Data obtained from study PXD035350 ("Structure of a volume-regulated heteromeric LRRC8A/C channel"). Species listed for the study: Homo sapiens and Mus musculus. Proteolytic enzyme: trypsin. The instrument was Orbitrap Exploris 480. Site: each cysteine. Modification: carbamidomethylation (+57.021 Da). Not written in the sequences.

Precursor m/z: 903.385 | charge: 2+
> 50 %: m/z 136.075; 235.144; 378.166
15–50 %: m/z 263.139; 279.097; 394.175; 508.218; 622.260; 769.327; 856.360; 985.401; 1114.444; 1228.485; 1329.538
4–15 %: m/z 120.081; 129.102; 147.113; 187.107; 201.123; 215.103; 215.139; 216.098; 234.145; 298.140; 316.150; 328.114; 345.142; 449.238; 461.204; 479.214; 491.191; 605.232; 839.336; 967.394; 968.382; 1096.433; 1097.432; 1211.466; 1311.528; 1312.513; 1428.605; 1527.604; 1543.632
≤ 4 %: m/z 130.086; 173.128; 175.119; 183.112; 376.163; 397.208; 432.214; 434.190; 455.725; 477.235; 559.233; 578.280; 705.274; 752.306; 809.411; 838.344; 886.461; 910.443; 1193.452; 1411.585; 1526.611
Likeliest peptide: VYDVTNEESFNNCSK
Confidence: almost certain
Mods: only the fixed ones
Monoisotopic mass: 1804.7574 Da
Taxon: Homo sapiens
Observed mass: 1804.755 Da
Peptide ends: one end was not made by the enzyme
Residues whose order the peaks leave open: V1-Y2
Fragment ions: imm F = 120.081, y1-H2O = 129.102, y1-NH3 = 130.086, imm Y = 136.075, y1 = 147.113, internal VT-CO = 173.128, internal VT-H2O = 183.112, internal DV-CO = 187.107, internal VT = 201.123, internal DV = 215.103, internal TN = 216.098, y2 = 234.145, a2 = 235.144, b2 = 263.139, internal YD = 279.097, internal DVT-H2O = 298.140, internal DVT = 316.150, internal TNE = 345.142, y3-H2O = 376.163, b3 = 378.166, y3 = 394.175, a4 = 449.238, b4 = 477.235, internal YDVT = 479.214, y4-NH3 = 491.191, y4 = 508.218, b5 = 578.280, y5-NH3 = 605.232, y5 = 622.260, y6-NH3 = 752.306, y6 = 769.327, y7-H2O = 838.344, y7-NH3 = 839.336, y7 = 856.360, y8-H2O = 967.394, y8-NH3 = 968.382, y8 = 985.401, y9-H2O = 1096.433, y9 = 1114.444, y10-NH3 = 1211.466, y10 = 1228.485, y11-H2O = 1311.528, y11-NH3 = 1312.513, y11 = 1329.538, y12-NH3 = 1411.585, y12 = 1428.605, y13-NH3 = 1526.611, y13-NH3 13C = 1527.604, y13 = 1543.632